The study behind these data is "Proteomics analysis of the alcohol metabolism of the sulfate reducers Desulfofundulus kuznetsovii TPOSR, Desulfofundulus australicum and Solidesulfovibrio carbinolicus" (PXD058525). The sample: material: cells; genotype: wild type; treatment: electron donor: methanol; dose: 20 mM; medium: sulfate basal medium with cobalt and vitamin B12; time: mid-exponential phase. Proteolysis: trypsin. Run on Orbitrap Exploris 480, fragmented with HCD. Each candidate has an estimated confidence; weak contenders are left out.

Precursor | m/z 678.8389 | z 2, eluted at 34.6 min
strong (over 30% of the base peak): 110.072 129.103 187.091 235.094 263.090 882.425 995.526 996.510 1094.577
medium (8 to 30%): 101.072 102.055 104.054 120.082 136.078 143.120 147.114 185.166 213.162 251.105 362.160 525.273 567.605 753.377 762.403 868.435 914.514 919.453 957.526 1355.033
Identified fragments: {"101.072": "imm(Q)", "102.055": "imm(E)", "104.054": "imm(M)", "129.103": "y1-H2O", "136.078": "imm(Y)", "147.114": "y1", "185.166": "internal-VL-CO", "213.162": "internal-VL", "235.094": "a2", "263.090": "b2", "362.160": "b3", "525.273": "y4", "753.377": "y6", "882.425": "y7", "995.526": "y8", "1094.577": "y9"}
ID: MMVLEDLSQYK
How sure: 99%
Formula: C59H97N13O19S2
Monoisotopic mass: 1355.6465 Da
Precursor mass error: +12.3 ppm
Matched intensity: 68%
Cleavages seen: 6 of 10
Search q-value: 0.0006
Source protein: Medium-chain acyl-CoA synthetase (SAMN02745218_02718, A0A1M5D481)
Measured neutral mass: 1355.663 Da